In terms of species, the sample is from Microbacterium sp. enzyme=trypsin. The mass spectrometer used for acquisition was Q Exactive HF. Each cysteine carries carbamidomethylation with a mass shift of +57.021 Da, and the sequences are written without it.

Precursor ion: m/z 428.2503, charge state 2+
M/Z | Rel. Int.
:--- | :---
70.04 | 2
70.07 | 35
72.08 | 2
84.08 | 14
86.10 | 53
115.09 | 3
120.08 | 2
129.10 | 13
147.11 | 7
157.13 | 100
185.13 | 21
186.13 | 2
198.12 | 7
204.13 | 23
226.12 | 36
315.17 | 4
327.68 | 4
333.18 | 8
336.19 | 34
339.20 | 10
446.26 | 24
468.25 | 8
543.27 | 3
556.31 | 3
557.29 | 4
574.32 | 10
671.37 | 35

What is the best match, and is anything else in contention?
1) ALPQLEGK (almost certain)

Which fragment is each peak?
{"147.11": "y1", "204.13": "y2", "333.18": "y3", "446.26": "y4", "574.32": "y5", "671.37": "y6", "336.19": "y6++", "185.13": "b2", "129.10": "y1-H2O", "186.13": "y2-H2O", "315.17": "y3-H2O", "556.31": "y5-H2O", "557.29": "y5-NH3", "327.68": "y6-NH3++", "157.13": "a2", "198.12": "int(PQ-CO)", "226.12": "int(PQ)", "339.20": "int(LPQ)", "468.25": "int(PQLE)", "70.07": "imm(P)", "84.08": "imm(K-NH3)", "86.10": "imm(L/I)"}